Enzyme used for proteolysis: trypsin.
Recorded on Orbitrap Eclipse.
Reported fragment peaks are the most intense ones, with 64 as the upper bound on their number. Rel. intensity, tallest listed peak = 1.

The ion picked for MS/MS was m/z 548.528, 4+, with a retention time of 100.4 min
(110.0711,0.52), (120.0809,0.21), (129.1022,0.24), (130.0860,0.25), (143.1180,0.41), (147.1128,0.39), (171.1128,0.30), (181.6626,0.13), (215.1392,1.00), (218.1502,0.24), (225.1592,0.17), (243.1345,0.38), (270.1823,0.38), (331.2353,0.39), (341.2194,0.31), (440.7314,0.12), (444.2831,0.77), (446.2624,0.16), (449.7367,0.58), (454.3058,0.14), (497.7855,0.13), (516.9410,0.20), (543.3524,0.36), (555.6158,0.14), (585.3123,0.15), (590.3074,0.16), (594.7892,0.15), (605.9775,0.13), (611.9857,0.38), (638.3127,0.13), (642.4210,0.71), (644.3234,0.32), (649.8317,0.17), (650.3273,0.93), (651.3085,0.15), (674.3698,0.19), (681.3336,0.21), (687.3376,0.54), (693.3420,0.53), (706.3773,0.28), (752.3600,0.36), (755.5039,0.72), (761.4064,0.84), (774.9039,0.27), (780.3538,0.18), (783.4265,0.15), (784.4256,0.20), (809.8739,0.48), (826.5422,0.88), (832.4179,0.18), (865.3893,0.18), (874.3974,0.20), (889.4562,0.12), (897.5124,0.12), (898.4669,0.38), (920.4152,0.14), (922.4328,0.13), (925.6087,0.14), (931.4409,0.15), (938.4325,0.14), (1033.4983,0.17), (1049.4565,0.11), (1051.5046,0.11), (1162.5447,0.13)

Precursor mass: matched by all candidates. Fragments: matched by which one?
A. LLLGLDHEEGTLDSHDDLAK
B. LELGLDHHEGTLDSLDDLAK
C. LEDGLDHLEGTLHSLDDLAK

Which one? C, LEDGLDHLEGTLHSLDDLAK.

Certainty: 0.99
Explained peaks: immonium H 110.0711, y1-H2O 129.1022, y1-NH3 130.0860, y1 147.1128, a2 215.1392, y2 218.1502, b2 243.1345, y3 331.2353, y8-H2O++ 440.7314, y4 446.2624, y8++ 449.7367, y14+++ 516.9410, y11++ 585.3123, y17+++ 611.9857, b12-H2O++ 638.3127, y12++ 649.8317, y18+++ 650.3273, y6 674.3698, y19+++ 693.3420, y13++ 706.3773, a7 752.3600, y7 761.4064, y14++ 774.9039, b7 780.3538, y15++ 832.4179, y8 898.4669, b11-H2O 1162.5447
Apparently also in the isolation window: GLVALVVPSLK/2 at m/z 548.36, with b2 171.1128, b3 270.1823, b4 341.2194, y4 444.2831, b5 454.3058, y5 543.3524, y6 642.4210, y7 755.5039, y8 826.5422, y9 925.6087